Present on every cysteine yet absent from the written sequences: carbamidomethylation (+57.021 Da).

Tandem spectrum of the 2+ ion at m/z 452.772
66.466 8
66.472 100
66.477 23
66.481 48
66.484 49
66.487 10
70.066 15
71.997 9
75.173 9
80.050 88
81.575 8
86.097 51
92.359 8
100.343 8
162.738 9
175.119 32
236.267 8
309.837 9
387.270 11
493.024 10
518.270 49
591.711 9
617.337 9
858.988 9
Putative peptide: RFVDVIR (prob. 0.85)
Modified residues: none
Monoisotopic mass: 903.5290 Da
Bond coverage: 3 of 6
Observed mass: 903.529 Da
Order taken from the database: R1-D4
Fragment assignments: 86.097: Imm-L/I, 175.119: y1, 387.270: y3, 518.270: b4, 617.337: b5

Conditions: Sampled organism(s): Nitrososphaera viennensis EN76. Sample conditions: strain: EN76; material: cells; treatment: copper limitation (TETA chelator); time: 13 days; extract: TRIzol protein extract. Proteins were digested with trypsin. MS used: Q Exactive Plus. Note that fragments of known charge are reported as if singly charged.